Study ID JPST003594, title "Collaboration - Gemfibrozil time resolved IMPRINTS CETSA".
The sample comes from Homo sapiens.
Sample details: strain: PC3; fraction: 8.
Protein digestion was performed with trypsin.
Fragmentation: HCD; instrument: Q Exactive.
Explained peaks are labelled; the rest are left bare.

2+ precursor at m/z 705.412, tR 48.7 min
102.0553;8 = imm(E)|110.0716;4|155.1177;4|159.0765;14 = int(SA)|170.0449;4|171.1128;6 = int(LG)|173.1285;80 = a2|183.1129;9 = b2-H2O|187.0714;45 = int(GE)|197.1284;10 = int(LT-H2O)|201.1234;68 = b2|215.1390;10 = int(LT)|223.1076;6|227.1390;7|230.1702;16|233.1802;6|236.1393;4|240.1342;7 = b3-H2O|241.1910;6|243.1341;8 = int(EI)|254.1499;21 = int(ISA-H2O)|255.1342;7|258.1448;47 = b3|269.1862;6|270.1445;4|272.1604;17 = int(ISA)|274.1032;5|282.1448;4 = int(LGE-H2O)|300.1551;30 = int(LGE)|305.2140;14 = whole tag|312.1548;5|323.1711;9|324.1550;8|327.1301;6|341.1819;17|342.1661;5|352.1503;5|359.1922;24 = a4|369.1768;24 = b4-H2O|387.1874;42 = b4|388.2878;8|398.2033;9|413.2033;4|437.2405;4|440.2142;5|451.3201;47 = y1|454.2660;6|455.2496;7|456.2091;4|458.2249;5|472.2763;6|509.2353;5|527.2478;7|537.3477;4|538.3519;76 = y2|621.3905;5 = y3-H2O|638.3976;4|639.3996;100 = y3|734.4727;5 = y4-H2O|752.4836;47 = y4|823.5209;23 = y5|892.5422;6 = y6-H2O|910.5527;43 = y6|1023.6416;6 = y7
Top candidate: SLGEISALTSK[+304.2071]
Estimated probability: 99%
Modified residues: a TMTpro tag on K11 | Cleavages seen: 9 of 10 | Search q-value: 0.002 | Taxon: Homo sapiens | Observed mass: 1408.809 Da | Order not fixed by the main ion series: S1-L2